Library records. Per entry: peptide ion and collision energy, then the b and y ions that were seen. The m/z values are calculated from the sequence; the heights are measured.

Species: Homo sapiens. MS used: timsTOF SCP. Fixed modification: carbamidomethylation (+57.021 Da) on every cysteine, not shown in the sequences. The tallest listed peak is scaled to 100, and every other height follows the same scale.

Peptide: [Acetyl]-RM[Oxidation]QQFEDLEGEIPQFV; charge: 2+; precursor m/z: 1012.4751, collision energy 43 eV
265.155 17 y2
393.213 34 y3
490.266 100 y4
603.350 21 y5
732.393 20 y6
1421.600 17 b11
1534.684 13 b12

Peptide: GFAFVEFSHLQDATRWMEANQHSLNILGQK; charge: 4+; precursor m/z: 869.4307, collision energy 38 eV
205.097 52 b2
276.134 100 b3
332.193 61 y3
423.203 29 b4
505.293 50 y9 2+
522.271 60 b5
558.361 44 y5
651.314 40 b6
661.862 39 y12 2+
672.404 41 y6
798.382 14 b7
872.520 37 y8
1022.473 27 b9
1112.518 36 b19 2+
1233.568 27 b21 2+

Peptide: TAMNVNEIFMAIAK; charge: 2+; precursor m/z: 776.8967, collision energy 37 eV
218.150 43 y2
304.133 47 b3
331.234 51 y3
402.271 35 y4
418.175 100 b4
517.244 58 b5
533.312 39 y5
631.287 26 b6
680.380 100 y6
760.329 17 b7
793.464 63 y7
873.413 31 b8
922.507 52 y8
1020.482 16 b9
1036.550 47 y9
1135.618 20 y10
1222.559 18 b11
1249.661 7 y11
1380.701 4 y12

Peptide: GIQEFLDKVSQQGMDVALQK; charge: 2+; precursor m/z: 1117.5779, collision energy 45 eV
558.361 50 y5
575.282 30 b5
673.388 52 y6
1117.567 45 y10
1117.589 100 b10